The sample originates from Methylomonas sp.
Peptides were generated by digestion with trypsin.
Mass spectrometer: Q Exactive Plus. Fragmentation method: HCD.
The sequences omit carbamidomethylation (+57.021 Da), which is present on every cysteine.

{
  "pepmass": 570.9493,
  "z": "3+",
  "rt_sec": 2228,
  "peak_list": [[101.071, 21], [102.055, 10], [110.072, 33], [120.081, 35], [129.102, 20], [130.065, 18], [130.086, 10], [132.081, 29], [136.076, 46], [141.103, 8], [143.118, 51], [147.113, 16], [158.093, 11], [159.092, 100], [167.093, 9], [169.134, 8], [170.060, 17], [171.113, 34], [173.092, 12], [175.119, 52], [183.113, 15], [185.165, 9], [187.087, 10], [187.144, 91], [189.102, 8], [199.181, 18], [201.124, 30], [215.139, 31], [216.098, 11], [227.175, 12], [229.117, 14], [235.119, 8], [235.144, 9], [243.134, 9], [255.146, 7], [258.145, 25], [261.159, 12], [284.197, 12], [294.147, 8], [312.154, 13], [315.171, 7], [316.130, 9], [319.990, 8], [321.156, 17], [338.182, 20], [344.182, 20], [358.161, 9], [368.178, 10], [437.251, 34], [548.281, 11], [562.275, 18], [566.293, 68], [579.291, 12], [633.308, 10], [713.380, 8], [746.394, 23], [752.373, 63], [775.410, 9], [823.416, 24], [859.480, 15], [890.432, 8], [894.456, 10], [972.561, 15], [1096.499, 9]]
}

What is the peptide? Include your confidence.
{"TIEVTASDAAWEVYR": "high"}

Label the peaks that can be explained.
175.119: y1
338.182: y2
437.251: y3
566.293: y4
752.373: y5
823.416: y6
894.456: y7
1096.499: y9
215.139: b2
344.182: b3
158.093: y1-NH3
321.156: y2-NH3
548.281: y4-H2O
368.178: y5-NH3++
187.144: a2
173.092: internal TA
183.113: internal VT-H2O
201.124: internal VT
229.117: internal EV
243.134: internal IE
316.130: internal WE
102.055: immonium E
136.076: immonium Y
159.092: immonium W

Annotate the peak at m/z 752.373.
The ion observed at m/z 752.373 is y5. It represents the last 5 residues (WEVYR), charge 1+.

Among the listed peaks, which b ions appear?
b2 and b3.